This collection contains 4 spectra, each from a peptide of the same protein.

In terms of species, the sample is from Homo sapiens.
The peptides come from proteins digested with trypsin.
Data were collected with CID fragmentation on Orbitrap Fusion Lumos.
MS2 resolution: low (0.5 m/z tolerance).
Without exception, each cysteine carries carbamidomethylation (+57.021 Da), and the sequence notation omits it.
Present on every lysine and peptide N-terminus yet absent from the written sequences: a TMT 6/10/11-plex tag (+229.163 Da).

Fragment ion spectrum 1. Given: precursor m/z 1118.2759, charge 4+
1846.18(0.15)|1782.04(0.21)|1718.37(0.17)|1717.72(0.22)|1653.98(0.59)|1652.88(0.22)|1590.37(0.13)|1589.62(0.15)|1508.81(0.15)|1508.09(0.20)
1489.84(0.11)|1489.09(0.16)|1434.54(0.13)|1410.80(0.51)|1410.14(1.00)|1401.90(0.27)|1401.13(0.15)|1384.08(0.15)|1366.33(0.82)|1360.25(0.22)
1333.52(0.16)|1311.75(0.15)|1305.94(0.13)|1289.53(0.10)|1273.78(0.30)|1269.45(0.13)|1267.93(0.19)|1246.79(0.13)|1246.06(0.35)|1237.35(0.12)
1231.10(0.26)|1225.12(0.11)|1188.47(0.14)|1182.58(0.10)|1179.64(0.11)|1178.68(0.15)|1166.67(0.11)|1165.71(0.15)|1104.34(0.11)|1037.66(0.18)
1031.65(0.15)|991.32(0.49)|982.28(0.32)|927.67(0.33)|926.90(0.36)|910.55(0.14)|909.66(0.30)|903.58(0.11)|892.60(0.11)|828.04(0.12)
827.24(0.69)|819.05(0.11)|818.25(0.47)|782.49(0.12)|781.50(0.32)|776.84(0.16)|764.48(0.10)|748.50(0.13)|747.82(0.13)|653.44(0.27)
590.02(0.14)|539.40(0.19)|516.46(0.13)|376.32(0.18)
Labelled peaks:
376.32	y1 +K
539.40	y2 +Y
653.44	y3 +N
781.50	y4 +Q
909.66	y5 +Q
1037.66	y6 +Q
1165.71	y7 +Q
1246.06	y18++
1289.53	y19++ +S
1410.14	y22++ +PSG
1489.09	y24++ +GT
516.46	b7++
1178.68	b8 +F
590.02	b8++
747.82	b11++ +STQ
1652.88	b13 +GT
827.24	b13++
991.32	b17++
1269.45	b22++
1333.52	b23++ +Q
1384.08	b24++ +T
1434.54	b25++ +T
1508.09	b26++ +M[Oxidation]
1589.62	b27++ +Y
1717.72	b29++ +QQ
764.48	y4-NH3
892.60	y5-NH3
982.28	b17-H2O++
903.58	y12++ or b6
1031.65	y14++ or b7
782.49	y4 isotope
910.55	y5 isotope
1166.67	y7 isotope
1179.64	b8 isotope
Shortlist: {"HDSYGNQFSTQGTPSGSPFPSQQTTM[Oxidation]YQQQQQNYK": 0.99}

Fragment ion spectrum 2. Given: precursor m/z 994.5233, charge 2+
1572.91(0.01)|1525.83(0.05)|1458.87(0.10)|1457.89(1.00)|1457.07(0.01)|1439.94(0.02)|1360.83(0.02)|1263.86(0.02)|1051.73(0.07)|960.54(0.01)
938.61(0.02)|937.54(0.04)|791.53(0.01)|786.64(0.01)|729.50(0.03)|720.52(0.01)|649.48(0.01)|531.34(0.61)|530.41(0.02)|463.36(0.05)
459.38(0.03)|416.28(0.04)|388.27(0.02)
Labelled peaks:
463.36	y2 +SK
649.48	y4 +AD
720.52	y5 +A
791.53	y6 +A
1051.73	y8 +IF
1263.86	y10 +PD
1360.83	y11 +P
1457.89	y12 +P
729.50	y12++
1572.91	y13 +D
416.28	b2 +GE
531.34	b3 +D
937.54	b7
1525.83	b13
1439.94	y12-H2O
388.27	a2
1458.87	y12 isotope
Shortlist: {"GEDPPPDIFAAADSK": 0.99}

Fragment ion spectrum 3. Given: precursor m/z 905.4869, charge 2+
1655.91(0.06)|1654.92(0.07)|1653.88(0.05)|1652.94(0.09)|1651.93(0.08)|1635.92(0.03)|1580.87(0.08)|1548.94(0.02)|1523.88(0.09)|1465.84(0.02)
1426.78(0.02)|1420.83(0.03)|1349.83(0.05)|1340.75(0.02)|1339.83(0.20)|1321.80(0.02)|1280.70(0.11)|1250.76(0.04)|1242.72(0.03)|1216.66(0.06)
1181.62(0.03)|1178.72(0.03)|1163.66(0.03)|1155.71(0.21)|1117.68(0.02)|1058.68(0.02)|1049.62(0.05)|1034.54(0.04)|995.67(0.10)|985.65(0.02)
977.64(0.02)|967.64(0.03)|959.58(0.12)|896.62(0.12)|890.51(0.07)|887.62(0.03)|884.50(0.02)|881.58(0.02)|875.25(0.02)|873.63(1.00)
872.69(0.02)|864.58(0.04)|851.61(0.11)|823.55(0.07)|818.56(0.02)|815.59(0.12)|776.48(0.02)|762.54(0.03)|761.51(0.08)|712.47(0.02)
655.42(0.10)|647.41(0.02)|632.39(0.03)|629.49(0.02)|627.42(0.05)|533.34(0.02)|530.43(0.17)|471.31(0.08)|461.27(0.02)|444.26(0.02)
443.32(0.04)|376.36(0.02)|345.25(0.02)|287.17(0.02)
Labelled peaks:
647.41	y6
815.59	y8 +PA
959.58	y10 +GS
1058.68	y11 +V
1155.71	y12 +P
1242.72	y13 +S
1339.83	y14 +P
1523.88	y16 +PS
655.42	b5
851.61	b7 +PV
995.67	b9 +GS
1163.66	b11 +PA
1250.76	b12 +S
1349.83	b13 +V
1420.83	b14 +A
1548.94	b15 +Q
1635.92	b16 +S
629.49	y6-H2O
884.50	y9-H2O
890.51	b8-H2O
977.64	b9-H2O
627.42	a5
823.55	a7
967.64	a9
896.62	precursor-H2O++
1340.75	y14 isotope
Shortlist: {"GPSPSPVGSPASVAQSR": 0.99}

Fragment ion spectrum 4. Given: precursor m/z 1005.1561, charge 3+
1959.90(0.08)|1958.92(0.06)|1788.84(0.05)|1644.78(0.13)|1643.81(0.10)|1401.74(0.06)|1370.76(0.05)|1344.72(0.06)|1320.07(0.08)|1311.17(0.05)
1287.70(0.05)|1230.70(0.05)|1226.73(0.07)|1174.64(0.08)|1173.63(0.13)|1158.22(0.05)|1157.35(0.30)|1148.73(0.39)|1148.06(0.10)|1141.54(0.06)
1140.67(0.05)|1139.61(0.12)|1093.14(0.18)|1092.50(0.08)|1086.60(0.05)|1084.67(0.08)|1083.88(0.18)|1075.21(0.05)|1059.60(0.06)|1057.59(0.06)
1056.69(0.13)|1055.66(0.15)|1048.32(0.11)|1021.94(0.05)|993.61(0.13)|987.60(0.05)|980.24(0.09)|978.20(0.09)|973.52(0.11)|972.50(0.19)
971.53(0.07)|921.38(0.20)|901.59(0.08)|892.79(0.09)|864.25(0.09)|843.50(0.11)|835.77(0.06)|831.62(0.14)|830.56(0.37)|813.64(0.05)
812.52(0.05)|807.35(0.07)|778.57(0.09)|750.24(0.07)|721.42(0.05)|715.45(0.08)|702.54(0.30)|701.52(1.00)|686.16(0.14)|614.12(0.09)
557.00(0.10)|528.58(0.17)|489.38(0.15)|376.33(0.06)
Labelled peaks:
376.33	y1 +K
489.38	y2 +L
701.52	y4 +PD
830.56	y5 +E
901.59	y6 +A
1055.66	y8 +PG
528.58	y8++
557.00	y9++ +G
1226.73	y11 +GG
614.12	y11++
1370.76	y13 +GS
686.16	y13++
721.42	y14++ +A
750.24	y15++ +G
778.57	y16++ +G
835.77	y18++ +GG
864.25	y19++ +G
892.79	y20++ +G
921.38	y21++ +G
978.20	y22++ +N
715.45	b4
843.50	b6 +GA
972.50	b7 +E
1059.60	b8 +S
1173.63	b9 +N
1230.70	b10 +G
1287.70	b11 +G
1344.72	b12 +G
1401.74	b13 +G
1643.81	b17
1958.92	b22
980.24	b22++
1092.50	b25++ +PGA
1157.35	b26++ +E
812.52	y5-H2O
1048.32	b24-H2O++
1148.06	b26-H2O++
702.54	y4 isotope
831.62	y5 isotope
973.52	b7 isotope
1056.69	y8 isotope
1174.64	b9 isotope
1644.78	b17 isotope
1959.90	b22 isotope
Shortlist: {"ELQDGAESNGGGGGGGAGSGGGPGAEPDLK": 0.99}

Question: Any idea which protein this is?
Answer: AT-rich interactive domain-containing protein 1A (ARID1A, O14497).